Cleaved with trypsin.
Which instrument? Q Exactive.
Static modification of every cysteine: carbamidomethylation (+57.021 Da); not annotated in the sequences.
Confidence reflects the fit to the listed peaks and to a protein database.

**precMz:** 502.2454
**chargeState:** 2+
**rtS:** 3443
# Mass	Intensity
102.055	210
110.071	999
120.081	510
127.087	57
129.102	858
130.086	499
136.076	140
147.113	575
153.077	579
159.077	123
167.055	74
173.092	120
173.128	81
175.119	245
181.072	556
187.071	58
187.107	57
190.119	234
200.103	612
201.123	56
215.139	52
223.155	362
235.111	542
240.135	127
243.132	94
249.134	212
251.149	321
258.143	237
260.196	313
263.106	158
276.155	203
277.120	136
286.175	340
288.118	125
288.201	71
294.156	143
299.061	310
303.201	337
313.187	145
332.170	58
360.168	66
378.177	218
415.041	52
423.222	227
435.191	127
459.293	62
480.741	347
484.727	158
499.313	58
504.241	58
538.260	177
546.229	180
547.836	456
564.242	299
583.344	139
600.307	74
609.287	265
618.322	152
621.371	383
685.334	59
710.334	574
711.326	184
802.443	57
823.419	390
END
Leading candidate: [Carbamyl]-HLTGEFEK
Probability: 0.90
Modified residues: carbamylation on the N-terminus
Calculated mass: 1002.4771 Da
Matched intensity: 44%
Cleavages seen: 6 of 7
Precursor neutral mass: 1002.476 Da
Stretches of unproven order: G4-E5
Identified fragments:
102.055  E immonium
110.071  H immonium
120.081  F immonium
129.102  y1-H2O
130.086  y1-NH3
147.113  y1
153.077  a1
181.072  b1
258.143  y2-H2O
276.155  y2
288.118  int. TGE
294.156  b2
423.222  y3
609.287  y5
710.334  y6
823.419  y7